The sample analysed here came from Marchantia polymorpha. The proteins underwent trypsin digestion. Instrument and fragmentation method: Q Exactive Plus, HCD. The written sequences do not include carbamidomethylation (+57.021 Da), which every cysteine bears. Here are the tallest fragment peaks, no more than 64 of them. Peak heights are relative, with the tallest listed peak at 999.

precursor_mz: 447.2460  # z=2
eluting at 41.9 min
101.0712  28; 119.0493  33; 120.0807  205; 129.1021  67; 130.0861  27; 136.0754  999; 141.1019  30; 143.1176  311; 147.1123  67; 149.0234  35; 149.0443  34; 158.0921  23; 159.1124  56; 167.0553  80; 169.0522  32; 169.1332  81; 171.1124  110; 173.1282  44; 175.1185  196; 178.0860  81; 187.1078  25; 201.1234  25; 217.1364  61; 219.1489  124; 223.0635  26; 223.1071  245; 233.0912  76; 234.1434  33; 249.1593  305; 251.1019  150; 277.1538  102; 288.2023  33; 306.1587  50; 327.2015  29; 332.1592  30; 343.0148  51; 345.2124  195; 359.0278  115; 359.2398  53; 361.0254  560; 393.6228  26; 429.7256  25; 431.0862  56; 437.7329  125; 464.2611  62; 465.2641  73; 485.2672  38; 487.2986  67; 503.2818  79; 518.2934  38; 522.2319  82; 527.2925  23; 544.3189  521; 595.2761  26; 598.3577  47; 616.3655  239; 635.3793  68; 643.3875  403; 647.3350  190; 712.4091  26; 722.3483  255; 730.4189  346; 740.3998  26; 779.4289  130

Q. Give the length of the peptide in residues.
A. The peptide has 8 residues.

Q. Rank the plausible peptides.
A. YSVGQALR [0.99]

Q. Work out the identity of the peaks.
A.
ion	m/z
immonium Q	101.0712
immonium Y	136.0754
y1-NH3	158.0921
int SV-CO	159.1124
y1	175.1185
int SV	187.1078
a2	223.1071
b2-H2O	233.0912
b2	251.1019
y2	288.2023
b3-H2O	332.1592
y3	359.2398
y4	487.2986
y5-NH3	527.2925
y5	544.3189
y6	643.3875
y7-H2O	712.4091
y7	730.4189

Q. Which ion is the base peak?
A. m/z 136.0754 corresponds to immonium Y, i.e. the immonium ion of tyrosine.

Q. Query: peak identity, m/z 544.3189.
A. For m/z 544.3189, the assignment is y5: the last 5 residues (GQALR), charge 1+.

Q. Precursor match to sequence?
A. The theoretical value, m/z 447.2456, yields a relative error of +0.9 ppm.